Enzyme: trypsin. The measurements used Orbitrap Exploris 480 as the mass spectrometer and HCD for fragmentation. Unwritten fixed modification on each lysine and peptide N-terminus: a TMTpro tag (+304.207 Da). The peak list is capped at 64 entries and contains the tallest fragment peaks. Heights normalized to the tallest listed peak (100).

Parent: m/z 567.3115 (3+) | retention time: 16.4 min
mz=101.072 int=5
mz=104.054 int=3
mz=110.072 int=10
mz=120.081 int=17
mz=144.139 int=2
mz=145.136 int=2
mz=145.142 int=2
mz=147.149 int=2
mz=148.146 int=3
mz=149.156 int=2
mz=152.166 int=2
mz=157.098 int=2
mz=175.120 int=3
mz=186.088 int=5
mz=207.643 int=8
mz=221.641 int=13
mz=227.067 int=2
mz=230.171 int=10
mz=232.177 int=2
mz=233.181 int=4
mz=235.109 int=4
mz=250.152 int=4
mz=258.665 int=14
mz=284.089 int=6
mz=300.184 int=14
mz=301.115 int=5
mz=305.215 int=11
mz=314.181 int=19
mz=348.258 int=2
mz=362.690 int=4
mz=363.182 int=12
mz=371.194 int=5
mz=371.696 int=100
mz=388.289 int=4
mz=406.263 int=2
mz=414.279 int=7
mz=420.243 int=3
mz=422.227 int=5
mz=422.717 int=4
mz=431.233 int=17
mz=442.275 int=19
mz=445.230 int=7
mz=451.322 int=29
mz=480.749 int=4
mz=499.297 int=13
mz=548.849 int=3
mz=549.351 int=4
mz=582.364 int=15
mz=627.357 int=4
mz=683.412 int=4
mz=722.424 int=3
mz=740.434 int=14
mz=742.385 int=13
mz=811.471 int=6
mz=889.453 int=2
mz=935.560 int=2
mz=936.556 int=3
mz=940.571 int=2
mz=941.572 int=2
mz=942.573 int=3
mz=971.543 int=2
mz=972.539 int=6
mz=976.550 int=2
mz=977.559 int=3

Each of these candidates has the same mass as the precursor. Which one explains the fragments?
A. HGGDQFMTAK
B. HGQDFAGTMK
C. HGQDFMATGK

Pick B, HGQDFAGTMK. Tally of matched b and y ions: 5 for A, 16 for B and 12 for C.

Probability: 99%
Peak annotations:
451.322 → y1
582.364 → y2
683.412 → y3
740.434 → y4
811.471 → y5
442.275 → b1
221.641 → b1^2+
499.297 → b2
250.152 → b2^2+
627.357 → b3
314.181 → b3^2+
742.385 → b4
371.696 → b4^2+
889.453 → b5
445.230 → b5^2+
480.749 → b6^2+
722.424 → y4-18
362.690 → b4-18^2+
363.182 → b4-17^2+
414.279 → a1
186.088 → internal GQ
301.115 → internal GQD
101.072 → imm Q
104.054 → imm M
110.072 → imm H
120.081 → imm F
305.215 → whole tag